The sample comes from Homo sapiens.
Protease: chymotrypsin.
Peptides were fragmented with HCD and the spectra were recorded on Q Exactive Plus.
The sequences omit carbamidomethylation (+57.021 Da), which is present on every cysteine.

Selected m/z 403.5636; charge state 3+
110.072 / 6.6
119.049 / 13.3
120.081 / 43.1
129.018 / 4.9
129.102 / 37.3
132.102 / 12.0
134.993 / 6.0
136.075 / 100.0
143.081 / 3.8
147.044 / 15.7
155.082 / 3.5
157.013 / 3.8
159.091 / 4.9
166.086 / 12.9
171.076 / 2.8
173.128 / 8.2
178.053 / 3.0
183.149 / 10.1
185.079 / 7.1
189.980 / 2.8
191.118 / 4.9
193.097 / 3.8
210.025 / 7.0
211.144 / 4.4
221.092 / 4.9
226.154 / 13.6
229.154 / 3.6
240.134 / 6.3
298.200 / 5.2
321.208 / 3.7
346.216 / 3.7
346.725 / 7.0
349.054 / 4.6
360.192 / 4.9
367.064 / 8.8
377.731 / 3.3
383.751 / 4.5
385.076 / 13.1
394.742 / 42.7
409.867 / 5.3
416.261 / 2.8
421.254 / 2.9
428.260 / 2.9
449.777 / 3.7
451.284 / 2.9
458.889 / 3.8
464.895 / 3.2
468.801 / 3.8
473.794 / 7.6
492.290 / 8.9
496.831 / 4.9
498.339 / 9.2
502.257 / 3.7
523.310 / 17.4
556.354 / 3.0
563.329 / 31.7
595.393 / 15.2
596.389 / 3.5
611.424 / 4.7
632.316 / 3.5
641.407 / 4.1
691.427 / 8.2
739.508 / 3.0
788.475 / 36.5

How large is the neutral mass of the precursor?
1207.669 Da, the result of (m/z minus 1.00728) times 3.

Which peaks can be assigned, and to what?
136.075 is Imm-Y; 120.081 is Imm-F; 394.742 is y7^2; 788.475 is y7; 563.329 is y5; 523.310 is y10^2; 226.154 is internal PK; 166.086 is y1; 183.149 is internal IP-CO; 492.290 is y4; 691.427 is y6; 221.092 is b2; 211.144 is internal IP; 143.081 is internal AA; 193.097 is a2; 346.216 is y6^2; 451.284 is y8^2; 421.254 is y3

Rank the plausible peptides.
YGSIPKAAVRF
Match confidence: 99%

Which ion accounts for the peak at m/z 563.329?
For m/z 563.329, the assignment is y5: the last 5 residues (AAVRF), charge 1+.